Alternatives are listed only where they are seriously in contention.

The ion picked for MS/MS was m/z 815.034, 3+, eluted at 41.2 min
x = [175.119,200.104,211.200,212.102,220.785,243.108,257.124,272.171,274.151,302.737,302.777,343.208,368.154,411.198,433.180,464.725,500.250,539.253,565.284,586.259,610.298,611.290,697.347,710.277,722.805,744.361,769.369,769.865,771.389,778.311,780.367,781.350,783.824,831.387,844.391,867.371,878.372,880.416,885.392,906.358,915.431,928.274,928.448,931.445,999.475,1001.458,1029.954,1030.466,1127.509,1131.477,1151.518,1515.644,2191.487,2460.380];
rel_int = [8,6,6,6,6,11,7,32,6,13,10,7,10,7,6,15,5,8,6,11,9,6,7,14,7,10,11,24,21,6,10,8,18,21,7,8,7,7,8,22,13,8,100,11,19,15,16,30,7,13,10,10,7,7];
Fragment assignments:
m/z 175.119: y1 +R
m/z 272.171: y2 +P
m/z 744.361: y8
m/z 831.387: y9 +S
m/z 928.448: y10 +P
m/z 464.725: y10 2+
m/z 999.475: y11 +A
m/z 500.250: y11 2+
m/z 769.369: y17 2+
m/z 1001.458: y22 2+
m/z 1029.954: y23 2+ +G
m/z 200.104: b3 +AAG
m/z 257.124: b4 +G
m/z 778.311: b10
m/z 906.358: b11 +Q
m/z 1131.477: b14 +PGA
m/z 1515.644: b18
m/z 368.154: b5-NH3
m/z 878.372: a11
m/z 243.108: internal-GGQ
m/z 411.198: internal-PGAGQ
m/z 539.253: internal-PGAGQQ
Rank 1: AAGGQGGDAAQPGAGQQAPSGGAASEPR and a sodium ion in place of a proton (+21.982 Da), position not fixed by the fragments - 0.40
Neutral mass: 2442.080 Da

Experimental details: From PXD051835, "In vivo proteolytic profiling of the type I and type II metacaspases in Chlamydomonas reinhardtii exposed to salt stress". Species: Chlamydomonas reinhardtii. Sample conditions: material: cells; extract: N-terminal peptides enriched by strong cation exchange; mix: wild type (light label) and metacaspase mutant (heavy label). Proteolysis was carried out with trypsin. Measured on Q Exactive HF (HCD).